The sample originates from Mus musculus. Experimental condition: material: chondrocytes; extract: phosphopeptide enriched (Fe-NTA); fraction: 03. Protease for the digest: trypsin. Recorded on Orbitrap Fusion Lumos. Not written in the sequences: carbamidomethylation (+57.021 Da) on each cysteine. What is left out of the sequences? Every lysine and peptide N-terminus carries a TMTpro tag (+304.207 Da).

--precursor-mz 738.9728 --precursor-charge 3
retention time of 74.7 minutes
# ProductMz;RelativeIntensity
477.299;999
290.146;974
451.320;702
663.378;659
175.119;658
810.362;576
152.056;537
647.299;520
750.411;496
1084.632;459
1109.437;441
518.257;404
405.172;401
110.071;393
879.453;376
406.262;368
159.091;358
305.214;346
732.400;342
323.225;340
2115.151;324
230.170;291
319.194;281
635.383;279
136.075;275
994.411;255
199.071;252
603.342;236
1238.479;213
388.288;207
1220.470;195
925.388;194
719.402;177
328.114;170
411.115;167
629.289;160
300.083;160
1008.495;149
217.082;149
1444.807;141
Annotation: 175.119 [y1 +R]; 290.146 [y2 +D]; 405.172 [y3 +D]; 518.257 [y4 +I]; 647.299 [y5 +E]; 810.362 [y6 +Y]; 925.388 [y7 +D]; 406.262 [b1 +T]; 477.299 [b2 +A]; 663.378 [b3 +W]; 750.411 [b4 +S]; 879.453 [b5 +E]; 1008.495 [b6 +E]; 629.289 [y5-H2O]; 994.411 [y8-H3PO4]; 1109.437 [y9-H3PO4]; 1238.479 [y10-H3PO4]; 732.400 [b4-H2O]; 635.383 [a3]; 199.071 [internal-SE-H2O]; 217.082 [internal-SE]; 136.075 [immonium Y]; 159.091 [immonium W]; 305.214 [whole tag]
ID: TAWSEEDS[Phospho]DYEIDDR (confidence 99%)
Explained intensity: 67%
Taxon: Mus musculus
Precursor neutral mass: 2213.897 Da
Termini: one end was not made by the enzyme
Residues whose order the peaks leave open: D7-S8